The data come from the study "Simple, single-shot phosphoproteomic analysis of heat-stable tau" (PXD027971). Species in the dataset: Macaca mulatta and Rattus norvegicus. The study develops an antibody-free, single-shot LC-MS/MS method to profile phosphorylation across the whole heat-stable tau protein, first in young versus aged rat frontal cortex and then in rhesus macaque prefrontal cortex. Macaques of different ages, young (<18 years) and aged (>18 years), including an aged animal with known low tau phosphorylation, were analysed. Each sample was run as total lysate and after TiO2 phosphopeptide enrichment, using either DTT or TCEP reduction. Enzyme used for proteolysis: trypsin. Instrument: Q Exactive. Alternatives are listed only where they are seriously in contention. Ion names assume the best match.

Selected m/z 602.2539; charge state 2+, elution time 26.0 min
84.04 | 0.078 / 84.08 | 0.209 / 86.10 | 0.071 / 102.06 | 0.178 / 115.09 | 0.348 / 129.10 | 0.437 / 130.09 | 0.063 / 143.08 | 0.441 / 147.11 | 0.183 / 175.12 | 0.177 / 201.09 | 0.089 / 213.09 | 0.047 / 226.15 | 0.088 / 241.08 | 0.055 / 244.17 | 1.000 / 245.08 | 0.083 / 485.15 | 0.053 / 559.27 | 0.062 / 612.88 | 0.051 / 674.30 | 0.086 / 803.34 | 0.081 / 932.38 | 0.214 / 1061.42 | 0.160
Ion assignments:
m/z 84.04: imm E-H2O
m/z 84.08: imm K-NH3
m/z 102.06: imm E
m/z 115.09: a2
m/z 129.10: y1-H2O
m/z 130.09: y1-NH3
m/z 143.08: b2
m/z 147.11: y1
m/z 201.09: internal AE
m/z 213.09: internal DP
m/z 226.15: y2-H2O
m/z 244.17: y2
m/z 245.08: internal ED
m/z 559.27: y5
m/z 674.30: y6
m/z 803.34: y7
m/z 932.38: y8
m/z 1061.42: y9
Candidates, best first:
* AAEEEDEADPK (confidence 99%)
Modifications: none | Molecular formula: C48H74N12O24 | Explained intensity: 90% | Backbone bonds with an ion: 7 of 10 | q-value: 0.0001 | Species: Macaca mulatta | Residues the ladder does not order: E7-D9